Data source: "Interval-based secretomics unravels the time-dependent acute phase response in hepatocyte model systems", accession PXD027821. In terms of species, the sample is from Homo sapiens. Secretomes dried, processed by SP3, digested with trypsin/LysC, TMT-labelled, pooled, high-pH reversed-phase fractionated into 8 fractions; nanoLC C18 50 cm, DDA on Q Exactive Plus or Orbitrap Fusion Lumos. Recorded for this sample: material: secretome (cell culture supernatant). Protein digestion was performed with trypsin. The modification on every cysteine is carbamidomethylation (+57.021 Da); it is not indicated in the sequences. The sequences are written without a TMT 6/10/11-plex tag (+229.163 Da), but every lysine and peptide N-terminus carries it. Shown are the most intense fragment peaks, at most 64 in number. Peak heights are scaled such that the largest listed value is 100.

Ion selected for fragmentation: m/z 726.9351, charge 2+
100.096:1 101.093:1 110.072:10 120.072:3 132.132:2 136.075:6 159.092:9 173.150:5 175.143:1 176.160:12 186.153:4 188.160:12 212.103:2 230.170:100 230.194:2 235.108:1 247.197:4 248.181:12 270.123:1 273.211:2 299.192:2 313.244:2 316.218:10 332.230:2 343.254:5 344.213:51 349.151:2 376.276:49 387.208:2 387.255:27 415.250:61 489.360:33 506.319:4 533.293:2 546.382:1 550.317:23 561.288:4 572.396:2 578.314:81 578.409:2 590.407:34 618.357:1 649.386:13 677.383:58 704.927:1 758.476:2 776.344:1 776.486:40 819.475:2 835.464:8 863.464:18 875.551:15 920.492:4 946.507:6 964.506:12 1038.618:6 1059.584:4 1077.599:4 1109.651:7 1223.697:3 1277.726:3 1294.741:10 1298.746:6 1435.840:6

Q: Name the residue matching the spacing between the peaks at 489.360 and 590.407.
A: They sit 101.047 apart, and that matches threonine (T) (residue mass 101.048).

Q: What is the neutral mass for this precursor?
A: (m/z − 1.00728) × 2 = 1451.856 Da.

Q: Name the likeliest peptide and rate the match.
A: NAYVWTLK
Assignment confidence: secure, 99%

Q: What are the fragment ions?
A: 230.170 (whole tag), 578.314 (b3+), 415.250 (b2+), 677.383 (b4+), 344.213 (b1+), 376.276 (y1+), 776.486 (y4+), 590.407 (y3+), 489.360 (y2+), 387.255 (a2+), 550.317 (a3+), 863.464 (b5+), 875.551 (y5+), 649.386 (a4+), 964.506 (b6+), 316.218 (a1+), 159.092 (imm W), 835.464 (a5+), 1109.651 (y7+), 1038.618 (y6+), 136.075 (imm Y), 1059.584 (b7-H2O+), 561.288 (b3-NH3+), 1077.599 (b7+), 572.396 (y3-H2O+), 758.476 (y4-H2O+), 235.108 (internal AY)

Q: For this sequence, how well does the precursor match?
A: The mass error is +1.0 ppm, as the calculated m/z is 726.9344.

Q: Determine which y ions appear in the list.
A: y1, y2, y3, y4, y5, y6 and y7.